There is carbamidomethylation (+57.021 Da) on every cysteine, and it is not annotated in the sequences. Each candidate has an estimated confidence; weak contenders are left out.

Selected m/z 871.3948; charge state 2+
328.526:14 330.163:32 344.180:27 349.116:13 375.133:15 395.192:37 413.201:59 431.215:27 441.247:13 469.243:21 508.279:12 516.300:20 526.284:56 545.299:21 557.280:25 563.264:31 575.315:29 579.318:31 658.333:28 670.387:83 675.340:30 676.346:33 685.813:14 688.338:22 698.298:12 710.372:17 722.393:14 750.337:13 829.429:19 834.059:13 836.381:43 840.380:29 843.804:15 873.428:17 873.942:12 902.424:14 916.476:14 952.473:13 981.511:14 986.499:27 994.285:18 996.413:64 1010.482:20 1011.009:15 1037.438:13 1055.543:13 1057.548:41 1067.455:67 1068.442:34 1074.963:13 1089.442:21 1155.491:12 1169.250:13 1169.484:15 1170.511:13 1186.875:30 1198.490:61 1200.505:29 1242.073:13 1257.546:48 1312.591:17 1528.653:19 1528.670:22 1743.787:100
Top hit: TLESIMACCLSEEAK - 99%
Molecular formula: C70H120N18O27S3 | Theoretical neutral mass: 1740.7732 Da | Precursor error: +1.0 ppm | Bond coverage: 8 of 14 | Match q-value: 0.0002 | Source protein: Guanine nucleotide-binding protein G(q) subunit alpha (GNAQ, P50148) | Residues: 2-16 | Organism: Homo sapiens | Order not shown by the fragments: T1-E3, S11-K15
Explained peaks:
y(3)-NH3 330.163
b(3) 344.180
b(4)-H2O 413.201
b(4) 431.215
b(5)-H2O 526.284
y(5) 563.264
y(6)-H2O 658.333
b(6) 675.340
y(6) 676.346
y(7) 836.381
y(8) 996.413
y(9) 1067.455
y(10) 1198.490

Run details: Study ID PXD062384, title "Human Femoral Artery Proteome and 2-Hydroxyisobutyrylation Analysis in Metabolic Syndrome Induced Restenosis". Species sampled: Homo sapiens. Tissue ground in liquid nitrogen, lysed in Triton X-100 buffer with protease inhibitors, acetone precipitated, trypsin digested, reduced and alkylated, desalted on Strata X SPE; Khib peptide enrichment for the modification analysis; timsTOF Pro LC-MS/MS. Peptides were generated by digestion with trypsin. Instrument: timsTOF Pro. These are deconvoluted peaks, so an ion of higher charge, the precursor included, can appear at its 1+ m/z.